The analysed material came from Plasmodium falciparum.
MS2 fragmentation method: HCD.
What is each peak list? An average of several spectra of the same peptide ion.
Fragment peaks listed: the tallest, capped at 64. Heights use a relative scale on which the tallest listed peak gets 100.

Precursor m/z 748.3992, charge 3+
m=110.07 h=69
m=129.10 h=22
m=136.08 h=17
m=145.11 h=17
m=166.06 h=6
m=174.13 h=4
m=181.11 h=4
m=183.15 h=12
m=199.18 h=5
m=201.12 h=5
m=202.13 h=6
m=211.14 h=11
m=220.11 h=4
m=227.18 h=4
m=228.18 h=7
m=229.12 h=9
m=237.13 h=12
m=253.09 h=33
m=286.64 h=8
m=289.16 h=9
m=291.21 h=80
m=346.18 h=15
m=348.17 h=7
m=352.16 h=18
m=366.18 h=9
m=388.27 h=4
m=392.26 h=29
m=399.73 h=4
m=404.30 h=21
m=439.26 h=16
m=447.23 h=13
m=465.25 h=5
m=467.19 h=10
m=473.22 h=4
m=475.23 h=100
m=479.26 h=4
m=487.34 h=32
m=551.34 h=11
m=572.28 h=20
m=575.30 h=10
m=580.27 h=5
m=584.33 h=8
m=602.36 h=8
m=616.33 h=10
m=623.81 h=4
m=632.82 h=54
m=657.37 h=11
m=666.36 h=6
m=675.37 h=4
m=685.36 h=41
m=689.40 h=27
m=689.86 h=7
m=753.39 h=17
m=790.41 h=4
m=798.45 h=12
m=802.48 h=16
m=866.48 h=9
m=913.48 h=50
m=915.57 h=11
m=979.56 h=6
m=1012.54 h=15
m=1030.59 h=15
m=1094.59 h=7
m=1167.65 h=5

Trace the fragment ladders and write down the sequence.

At charge 3+, a precursor m/z of 748.3992 gives a neutral mass of 2242.176 Da.

y series | from C-terminus | start H2O + H+ (19.018):
y1 291.21: +272.19 = K(+144.10)
y2 404.30: +113.09 = L/I
y3 551.34: +147.04 = M(+15.99)
y4 666.36: +115.02 = D
y5 753.39: +87.03 = S
y6 866.48: +113.09 = L/I
y7 979.56: +113.08 = L/I
y8 1094.59: +115.03 = D
End of the y ladder to MH+: 1148.59 = an unassigned stretch

b ladder, starting at 1.007 for a proton, read from the N-terminus:
b1 202.13: +201.12 = G with the terminal +144.10
b2 289.16: +87.03 = S
b3 346.18: +57.02 = G
b4 475.23: +129.05 = E
b5 572.28: +97.05 = P
b6 685.36: +113.08 = L/I
b7 798.45: +113.09 = L/I
b8 913.48: +115.03 = D
b9 1012.54: +99.06 = V

b 1012.54 plus y 1094.59 differs from the neutral mass plus two protons by 137.06 = H

We match the spectrum to [+144.1021]-GSGEPLIDVHDLISDM[+15.9949]IK[+144.1021], calculated mass 2242.176 Da. These steps cannot tell L from I.

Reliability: very strong
Fragment assignments: 475.23 = b4; 291.21 = y1; 110.07 = immonium H; 632.82 = b11++; 913.48 = b8; 685.36 = b6; 253.09 = int. HD; 487.34 = y3-CH4SO; 689.40 = y5-CH4SO; 404.30 = y2; 572.28 = b5; 352.16 = int. DVH; 145.11 = intact tag; 753.39 = y5; 439.26 = int. PLID; 802.48 = y6-CH4SO; 346.18 = b3; 1030.59 = y8-CH4SO; 1012.54 = b9; 447.23 = a4; 183.15 = int. PL-CO; 237.13 = int. VH; 798.45 = b7; 551.34 = y3; 915.57 = y7-CH4SO; 211.14 = int. PL; 657.37 = a6; 616.33 = y9++; 575.30 = b10++; 467.19 = int. DVHD; 229.12 = int. ID; 366.18 = int. HDL; 289.16 = b2; 866.48 = y6; 602.36 = y4-CH4SO; 584.33 = y9-CH4SO++; 1094.59 = y8; 979.56 = y7; 202.13 = b1; 666.36 = y4; 199.18 = int. LI-CO; 1167.65 = y9-CH4SO; 465.25 = int. IDVH; 201.12 = int. IS; 227.18 = int. LI; 174.13 = a1; 479.26 = int. HDLI; 623.81 = b11-H2O++